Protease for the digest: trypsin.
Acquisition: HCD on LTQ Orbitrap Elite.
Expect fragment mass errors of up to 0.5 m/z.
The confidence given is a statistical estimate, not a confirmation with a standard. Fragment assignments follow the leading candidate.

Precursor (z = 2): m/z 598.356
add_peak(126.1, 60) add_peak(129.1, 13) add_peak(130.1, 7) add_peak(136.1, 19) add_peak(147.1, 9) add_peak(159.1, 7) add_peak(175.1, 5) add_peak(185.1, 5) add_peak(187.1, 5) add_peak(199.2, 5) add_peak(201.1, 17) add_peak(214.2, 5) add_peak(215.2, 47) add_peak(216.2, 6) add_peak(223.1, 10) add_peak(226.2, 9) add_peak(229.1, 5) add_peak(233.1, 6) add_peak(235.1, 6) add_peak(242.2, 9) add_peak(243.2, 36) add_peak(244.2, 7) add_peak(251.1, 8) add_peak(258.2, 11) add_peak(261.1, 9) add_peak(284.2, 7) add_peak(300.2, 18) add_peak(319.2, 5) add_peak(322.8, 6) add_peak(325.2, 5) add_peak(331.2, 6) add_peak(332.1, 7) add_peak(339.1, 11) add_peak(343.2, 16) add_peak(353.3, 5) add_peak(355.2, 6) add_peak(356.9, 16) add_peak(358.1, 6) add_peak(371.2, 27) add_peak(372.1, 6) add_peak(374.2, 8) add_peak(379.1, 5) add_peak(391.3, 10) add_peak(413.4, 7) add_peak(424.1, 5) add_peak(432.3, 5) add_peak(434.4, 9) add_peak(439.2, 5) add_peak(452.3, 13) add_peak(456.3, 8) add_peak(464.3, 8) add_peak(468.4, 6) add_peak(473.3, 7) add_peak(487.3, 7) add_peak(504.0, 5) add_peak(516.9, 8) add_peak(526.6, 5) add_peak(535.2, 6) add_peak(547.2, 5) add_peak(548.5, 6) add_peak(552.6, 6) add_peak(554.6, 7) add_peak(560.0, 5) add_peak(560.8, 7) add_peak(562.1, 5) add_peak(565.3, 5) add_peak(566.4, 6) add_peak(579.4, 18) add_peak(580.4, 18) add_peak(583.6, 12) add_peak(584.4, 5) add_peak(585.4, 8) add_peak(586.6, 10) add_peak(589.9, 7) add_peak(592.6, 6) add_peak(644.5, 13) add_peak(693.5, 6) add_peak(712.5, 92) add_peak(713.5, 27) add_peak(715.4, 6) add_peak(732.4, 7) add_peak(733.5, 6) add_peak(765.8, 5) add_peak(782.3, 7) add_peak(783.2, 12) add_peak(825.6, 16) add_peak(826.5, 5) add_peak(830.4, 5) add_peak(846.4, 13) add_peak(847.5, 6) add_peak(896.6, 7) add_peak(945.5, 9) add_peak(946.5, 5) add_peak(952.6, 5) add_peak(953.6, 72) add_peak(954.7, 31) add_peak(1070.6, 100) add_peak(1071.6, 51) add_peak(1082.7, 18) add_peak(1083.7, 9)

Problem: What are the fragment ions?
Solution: 147.1 y1 +K | 261.1 y2 +N | 374.2 y3 +I | 487.3 y4 +I | 712.5 y6 +PQ | 356.9 y6(2+) | 825.6 y7 +L | 896.6 y8 +A | 953.6 y9 +G | 1082.7 y10 +E | 243.2 b2 +IE | 300.2 b3 +G | 371.2 b4 +A | 129.1 y1-H2O | 226.2 b2-NH3 | 353.3 b4-H2O | 215.2 a2 | 343.2 a4 | 456.3 a5 | 372.1 b4 isotope | 713.5 y6 isotope | 826.5 y7 isotope | 954.7 y9 isotope | 1083.7 y10 isotope

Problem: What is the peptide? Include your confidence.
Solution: IEGALPQIINK, firm

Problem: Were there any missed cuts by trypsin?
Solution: It has none.